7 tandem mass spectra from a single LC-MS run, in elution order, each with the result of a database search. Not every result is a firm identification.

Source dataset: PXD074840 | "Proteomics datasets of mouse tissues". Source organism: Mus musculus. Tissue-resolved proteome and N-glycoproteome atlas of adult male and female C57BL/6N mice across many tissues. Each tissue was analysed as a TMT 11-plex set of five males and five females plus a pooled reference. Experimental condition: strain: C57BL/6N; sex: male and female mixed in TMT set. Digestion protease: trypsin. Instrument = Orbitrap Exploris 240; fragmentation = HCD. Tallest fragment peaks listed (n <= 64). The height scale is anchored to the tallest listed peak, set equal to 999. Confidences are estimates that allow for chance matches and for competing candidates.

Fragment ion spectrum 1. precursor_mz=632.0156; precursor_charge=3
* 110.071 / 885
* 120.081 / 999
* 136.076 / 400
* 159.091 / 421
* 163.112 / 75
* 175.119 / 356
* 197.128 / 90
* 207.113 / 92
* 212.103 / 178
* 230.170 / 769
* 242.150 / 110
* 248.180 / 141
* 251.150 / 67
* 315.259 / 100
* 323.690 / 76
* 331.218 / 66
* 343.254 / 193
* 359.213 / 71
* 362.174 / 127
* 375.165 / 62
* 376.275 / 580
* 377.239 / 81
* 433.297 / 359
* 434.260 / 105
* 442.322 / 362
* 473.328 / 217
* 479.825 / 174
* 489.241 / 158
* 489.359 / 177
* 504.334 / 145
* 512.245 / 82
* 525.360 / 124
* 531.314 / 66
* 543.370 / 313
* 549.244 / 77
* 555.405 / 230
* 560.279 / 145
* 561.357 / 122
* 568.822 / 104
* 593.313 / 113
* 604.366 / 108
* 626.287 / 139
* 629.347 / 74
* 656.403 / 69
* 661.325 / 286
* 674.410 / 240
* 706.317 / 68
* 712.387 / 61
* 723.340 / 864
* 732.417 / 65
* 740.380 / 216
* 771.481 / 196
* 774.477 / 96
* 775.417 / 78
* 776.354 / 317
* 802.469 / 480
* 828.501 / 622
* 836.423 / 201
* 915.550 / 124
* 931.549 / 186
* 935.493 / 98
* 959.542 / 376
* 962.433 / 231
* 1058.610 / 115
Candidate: [TMT6plex]-LVITN[Deamidated]GMVIPNYSSR, 0.98
Interpreted peaks: 136.076 [imm Y], 175.119 [y1], 230.170 [tag ion], 315.259 [a1], 343.254 [b1], 362.174 [y6^2], 375.165 [int(PNY)], 442.322 [b2], 512.245 [y4], 555.405 [b3], 626.287 [y5], 706.317 [y6-NH3], 723.340 [y6], 771.481 [b5], 828.501 [b6], 836.423 [y7], 931.549 [a7], 935.493 [y8], 959.542 [b7], 1058.610 [b8]

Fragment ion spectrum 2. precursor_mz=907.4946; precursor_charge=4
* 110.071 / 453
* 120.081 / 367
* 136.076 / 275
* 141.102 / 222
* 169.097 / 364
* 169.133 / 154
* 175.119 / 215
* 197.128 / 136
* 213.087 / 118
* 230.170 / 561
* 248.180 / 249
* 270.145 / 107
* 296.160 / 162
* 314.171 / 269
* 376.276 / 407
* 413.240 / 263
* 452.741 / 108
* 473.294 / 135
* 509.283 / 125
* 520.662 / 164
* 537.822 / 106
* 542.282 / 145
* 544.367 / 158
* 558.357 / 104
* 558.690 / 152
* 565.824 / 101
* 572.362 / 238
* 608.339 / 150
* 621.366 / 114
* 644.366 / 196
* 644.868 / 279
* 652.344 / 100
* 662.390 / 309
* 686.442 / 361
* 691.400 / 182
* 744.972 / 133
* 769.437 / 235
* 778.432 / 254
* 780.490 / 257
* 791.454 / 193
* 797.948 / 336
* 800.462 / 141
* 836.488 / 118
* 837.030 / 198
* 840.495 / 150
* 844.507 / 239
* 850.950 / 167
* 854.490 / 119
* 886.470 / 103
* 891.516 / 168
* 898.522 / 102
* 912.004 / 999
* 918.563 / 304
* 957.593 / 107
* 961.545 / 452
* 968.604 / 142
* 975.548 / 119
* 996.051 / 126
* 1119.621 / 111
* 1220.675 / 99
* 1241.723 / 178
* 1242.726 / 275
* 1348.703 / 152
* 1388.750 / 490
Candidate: [TMT6plex]-KRPIHLSFDVDGLDPAFTPATGTPVLGGLSYR, 0.90
Interpreted peaks: 110.071 [imm H], 120.081 [imm F], 136.076 [imm Y], 175.119 [y1], 230.170 [tag ion], 270.145 [int(TPA)], 608.339 [b14^3], 652.344 [y6], 662.390 [b9^2], 769.437 [b11^2], 797.948 [b12^2], 854.490 [b13^2], 912.004 [b14^2], 961.545 [y9], 996.051 [b16^2], 1119.621 [y11], 1388.750 [y14]

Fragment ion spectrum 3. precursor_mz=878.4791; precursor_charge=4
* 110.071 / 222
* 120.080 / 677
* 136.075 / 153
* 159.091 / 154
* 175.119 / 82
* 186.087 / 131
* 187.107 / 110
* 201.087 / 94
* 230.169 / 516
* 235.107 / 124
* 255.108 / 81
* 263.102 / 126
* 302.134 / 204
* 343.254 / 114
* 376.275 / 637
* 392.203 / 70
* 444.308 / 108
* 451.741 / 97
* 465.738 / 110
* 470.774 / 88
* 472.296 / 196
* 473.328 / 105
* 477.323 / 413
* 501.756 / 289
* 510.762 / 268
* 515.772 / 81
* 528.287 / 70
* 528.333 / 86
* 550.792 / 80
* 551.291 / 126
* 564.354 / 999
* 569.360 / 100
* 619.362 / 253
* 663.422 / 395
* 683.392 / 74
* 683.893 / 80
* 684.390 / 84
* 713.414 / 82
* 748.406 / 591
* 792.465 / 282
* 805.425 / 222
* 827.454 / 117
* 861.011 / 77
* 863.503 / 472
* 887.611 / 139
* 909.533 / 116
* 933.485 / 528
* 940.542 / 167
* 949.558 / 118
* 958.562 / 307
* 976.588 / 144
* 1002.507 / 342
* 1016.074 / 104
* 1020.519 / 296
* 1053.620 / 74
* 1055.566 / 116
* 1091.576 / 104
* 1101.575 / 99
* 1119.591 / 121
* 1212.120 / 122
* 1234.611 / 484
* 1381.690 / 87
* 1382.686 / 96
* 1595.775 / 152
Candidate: [TMT6plex]-IEFEGQSVDFVDP[Oxidation]NK[TMT6plex]QNLIAEVSTK[TMT6plex], 0.70
Interpreted peaks: 120.080 [imm F], 186.087 [int(GQ)], 187.107 [int(SV)], 201.087 [int(AE)], 230.169 [tag ion], 235.107 [int(DF-CO)], 263.102 [int(DF)], 302.134 [int(SVD)], 343.254 [b1], 376.275 [y1], 472.296 [b2], 477.323 [y2], 564.354 [y3], 619.362 [b3], 663.422 [y4], 713.414 [int(P[Oxidation]NK[TMT6plex]Q)], 748.406 [b4], 792.465 [y5], 805.425 [b5], 827.454 [int(P[Oxidation]NK[TMT6plex]QN)], 863.503 [y6], 933.485 [b6], 940.542 [int(P[Oxidation]NK[TMT6plex]QNL)], 949.558 [y13-H2O^2], 958.562 [y13^2], 976.588 [y7], 1002.507 [b7-H2O], 1016.074 [y14^2], 1020.519 [b7], 1101.575 [b8-H2O], 1119.591 [b8], 1234.611 [b9], 1381.690 [b10], 1382.686 [b10 iso1], 1595.775 [b12]

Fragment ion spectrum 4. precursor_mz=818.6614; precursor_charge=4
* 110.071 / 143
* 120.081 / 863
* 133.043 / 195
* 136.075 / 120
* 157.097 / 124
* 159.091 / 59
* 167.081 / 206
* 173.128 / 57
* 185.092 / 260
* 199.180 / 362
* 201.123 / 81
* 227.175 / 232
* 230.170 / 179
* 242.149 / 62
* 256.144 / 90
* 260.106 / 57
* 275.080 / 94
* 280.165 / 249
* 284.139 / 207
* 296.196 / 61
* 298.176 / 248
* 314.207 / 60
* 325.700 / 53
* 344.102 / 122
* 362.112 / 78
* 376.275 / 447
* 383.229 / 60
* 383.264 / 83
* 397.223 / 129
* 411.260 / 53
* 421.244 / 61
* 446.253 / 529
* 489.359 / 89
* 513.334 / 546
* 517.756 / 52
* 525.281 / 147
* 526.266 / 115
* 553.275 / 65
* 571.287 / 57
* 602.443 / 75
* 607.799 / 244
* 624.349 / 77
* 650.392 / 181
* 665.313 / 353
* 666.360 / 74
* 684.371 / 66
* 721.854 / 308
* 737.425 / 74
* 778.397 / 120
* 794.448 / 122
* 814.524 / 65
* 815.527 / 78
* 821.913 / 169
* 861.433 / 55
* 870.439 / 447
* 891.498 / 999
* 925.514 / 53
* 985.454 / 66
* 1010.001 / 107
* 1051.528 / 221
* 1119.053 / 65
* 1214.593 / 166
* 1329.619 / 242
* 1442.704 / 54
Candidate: ILSSPWLQVC[Carbamidomethyl]NSFPSLIDYC[Carbamidomethyl]PGSHHK[TMT6plex], 0.99
Interpreted peaks: 110.071 [imm H], 120.081 [imm F], 133.043 [imm C(cam)], 136.075 [imm Y], 157.097 [int(SP-CO)], 159.091 [imm W], 167.081 [int(SP-H2O)], 173.128 [int(LS-CO)], 185.092 [int(SP)], 199.180 [a2], 201.123 [int(LS)], 227.175 [b2], 230.170 [tag ion], 242.149 [int(LQ)], 256.144 [int(PW-CO)], 260.106 [int(VC[Carbamidomethyl])], 275.080 [int(C[Carbamidomethyl]N)], 280.165 [int(PSL-H2O)], 284.139 [int(PW)], 296.196 [b3-H2O], 298.176 [int(PSL)], 314.207 [b3], 325.700 [y3^2], 344.102 [int(C[Carbamidomethyl]NS-H2O)], 362.112 [int(C[Carbamidomethyl]NS)], 376.275 [y1], 383.229 [b4-H2O], 397.223 [int(PWL)], 411.260 [int(PSLI)], 446.253 [y6^2], 513.334 [y2], 517.756 [y7-NH3^2], 525.281 [int(PWLQ)], 526.266 [y7^2], 607.799 [y8^2], 624.349 [int(PWLQV)], 650.392 [y3], 665.313 [y9^2], 666.360 [b6-H2O], 684.371 [b6], 721.854 [y10^2], 737.425 [y4], 778.397 [y11^2], 794.448 [y5], 821.913 [y12^2], 861.433 [y13-H2O^2], 870.439 [y13^2], 891.498 [y6], 925.514 [b8], 1051.528 [y7], 1214.593 [y8], 1329.619 [y9], 1442.704 [y10]

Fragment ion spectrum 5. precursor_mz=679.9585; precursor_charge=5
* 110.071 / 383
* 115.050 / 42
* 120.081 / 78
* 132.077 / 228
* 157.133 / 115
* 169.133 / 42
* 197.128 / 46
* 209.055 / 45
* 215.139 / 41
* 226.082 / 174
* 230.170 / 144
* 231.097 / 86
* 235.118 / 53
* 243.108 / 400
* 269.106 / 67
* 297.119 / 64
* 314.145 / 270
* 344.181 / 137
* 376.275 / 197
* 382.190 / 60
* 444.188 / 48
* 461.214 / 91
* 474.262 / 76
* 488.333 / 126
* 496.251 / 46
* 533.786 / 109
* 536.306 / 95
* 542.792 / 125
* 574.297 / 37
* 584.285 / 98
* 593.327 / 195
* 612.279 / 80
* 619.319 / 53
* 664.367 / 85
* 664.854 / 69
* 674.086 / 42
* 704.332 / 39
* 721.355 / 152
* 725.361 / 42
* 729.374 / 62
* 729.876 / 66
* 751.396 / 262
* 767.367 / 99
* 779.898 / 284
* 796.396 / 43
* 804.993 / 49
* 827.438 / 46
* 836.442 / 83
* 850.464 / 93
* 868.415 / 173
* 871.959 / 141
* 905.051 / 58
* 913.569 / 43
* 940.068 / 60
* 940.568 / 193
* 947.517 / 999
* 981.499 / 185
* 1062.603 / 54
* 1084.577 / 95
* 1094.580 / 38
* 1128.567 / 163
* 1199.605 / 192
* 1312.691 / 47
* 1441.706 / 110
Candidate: NQAFLTGSHISVADLVAITELMHPVSAGC[Carbamidomethyl]K[TMT6plex], 0.99
Interpreted peaks: 110.071 [imm H], 120.081 [imm F], 169.133 [int(PV-CO)], 197.128 [int(PV)], 215.139 [int(LT)], 226.082 [b2-NH3], 230.170 [tag ion], 231.097 [int(TE)], 235.118 [int(HP)], 243.108 [b2], 269.106 [int(MH)], 297.119 [b3-NH3], 314.145 [b3], 344.181 [int(ITE)], 376.275 [y1], 382.190 [int(LMH)], 444.188 [b4-NH3], 461.214 [b4], 474.262 [y7^2], 533.786 [y8-H2O^2], 536.306 [y2], 542.792 [y8^2], 574.297 [b5], 593.327 [y3], 619.319 [b12-H2O^2], 664.367 [y4], 664.854 [y10^2], 721.355 [b14^2], 729.374 [y11^2], 729.876 [y11^2 iso1], 751.396 [y5], 779.898 [y12^2], 827.438 [b16^2], 836.442 [y13^2], 850.464 [y6], 871.959 [y14^2], 947.517 [y7], 1084.577 [y8], 1094.580 [y29^3], 1441.706 [b14]

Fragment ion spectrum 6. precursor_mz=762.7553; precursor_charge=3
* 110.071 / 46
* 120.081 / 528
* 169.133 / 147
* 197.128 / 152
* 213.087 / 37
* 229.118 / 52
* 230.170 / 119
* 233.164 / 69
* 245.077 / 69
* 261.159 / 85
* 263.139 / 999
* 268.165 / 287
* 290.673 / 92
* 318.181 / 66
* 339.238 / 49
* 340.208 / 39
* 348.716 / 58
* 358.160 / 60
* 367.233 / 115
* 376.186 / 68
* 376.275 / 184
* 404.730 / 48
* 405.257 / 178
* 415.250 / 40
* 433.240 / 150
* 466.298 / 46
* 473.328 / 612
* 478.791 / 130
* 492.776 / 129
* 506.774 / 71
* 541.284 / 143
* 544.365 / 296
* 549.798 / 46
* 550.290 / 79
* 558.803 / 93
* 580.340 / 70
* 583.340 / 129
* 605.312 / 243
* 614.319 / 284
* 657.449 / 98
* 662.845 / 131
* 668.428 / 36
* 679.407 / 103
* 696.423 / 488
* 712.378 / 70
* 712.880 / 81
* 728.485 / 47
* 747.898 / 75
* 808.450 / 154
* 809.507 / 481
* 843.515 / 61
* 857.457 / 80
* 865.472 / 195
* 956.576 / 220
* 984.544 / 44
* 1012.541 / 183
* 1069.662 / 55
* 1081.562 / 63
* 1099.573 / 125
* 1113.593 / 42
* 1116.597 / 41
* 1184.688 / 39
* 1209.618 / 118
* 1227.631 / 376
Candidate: [TMT6plex]-HVNVEGFSQPVAVFLGIPF, 0.99
Interpreted peaks: 110.071 [imm H], 120.081 [imm F], 169.133 [int(PV-CO)], 197.128 [int(PV)], 229.118 [int(VE)], 230.170 [tag ion], 233.164 [int(FL-CO)], 261.159 [int(FL)], 263.139 [y2], 268.165 [int(PVA)], 290.673 [b3^2], 318.181 [int(AVF)], 340.208 [b4^2], 367.233 [b1], 404.730 [b5^2], 433.240 [y4], 466.298 [b2], 506.774 [b7^2], 541.284 [b8-H2O^2], 550.290 [b8^2], 580.340 [b3], 605.312 [b9-H2O^2], 614.319 [b9^2], 662.845 [b10^2], 679.407 [b4], 712.378 [b11^2], 712.880 [b11^2 iso1], 747.898 [b12^2], 808.450 [b5], 865.472 [b6], 984.544 [a7], 1012.541 [b7], 1081.562 [b8-H2O], 1099.573 [b8], 1209.618 [b9-H2O], 1227.631 [b9]

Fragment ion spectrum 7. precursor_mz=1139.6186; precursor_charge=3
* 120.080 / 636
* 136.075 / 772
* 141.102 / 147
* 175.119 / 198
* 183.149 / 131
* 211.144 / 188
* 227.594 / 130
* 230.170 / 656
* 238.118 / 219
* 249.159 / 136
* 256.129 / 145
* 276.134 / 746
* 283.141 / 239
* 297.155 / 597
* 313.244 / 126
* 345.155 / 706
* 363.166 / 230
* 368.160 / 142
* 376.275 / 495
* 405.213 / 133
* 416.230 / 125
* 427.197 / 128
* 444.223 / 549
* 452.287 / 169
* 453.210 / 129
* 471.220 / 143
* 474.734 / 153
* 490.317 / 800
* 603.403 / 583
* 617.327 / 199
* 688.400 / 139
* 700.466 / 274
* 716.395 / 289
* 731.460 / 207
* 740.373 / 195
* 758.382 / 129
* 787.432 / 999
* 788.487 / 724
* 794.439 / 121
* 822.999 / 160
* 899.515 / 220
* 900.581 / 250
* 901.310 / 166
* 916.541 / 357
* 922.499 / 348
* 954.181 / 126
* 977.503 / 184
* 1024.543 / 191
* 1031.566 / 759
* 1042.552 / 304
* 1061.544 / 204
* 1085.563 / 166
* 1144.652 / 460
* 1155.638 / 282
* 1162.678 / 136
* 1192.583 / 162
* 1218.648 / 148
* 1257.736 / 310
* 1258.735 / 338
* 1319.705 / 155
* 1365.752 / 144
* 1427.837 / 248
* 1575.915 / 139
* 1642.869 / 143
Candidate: FQSVPAQPGQTSPLLQYFGILLDQGQLNK[TMT6plex], 0.90
Interpreted peaks: 120.080 [imm F], 136.075 [imm Y], 183.149 [int(PL-CO)], 211.144 [int(PL)], 230.170 [tag ion], 276.134 [b2], 283.141 [int(QPG)], 297.155 [int(PAQ)], 345.155 [b3-H2O], 363.166 [b3], 368.160 [int(YFG)], 376.275 [y1], 405.213 [int(LQY)], 444.223 [b4-H2O], 452.287 [int(PLLQ)], 471.220 [int(PGQTS)], 490.317 [y2], 603.403 [y3], 731.460 [y4], 740.373 [b7-H2O], 758.382 [b7], 788.487 [y5], 899.515 [y6-NH3], 916.541 [y6], 1031.566 [y7], 1144.652 [y8], 1257.736 [y9], 1258.735 [y9 iso1], 1427.837 [y11]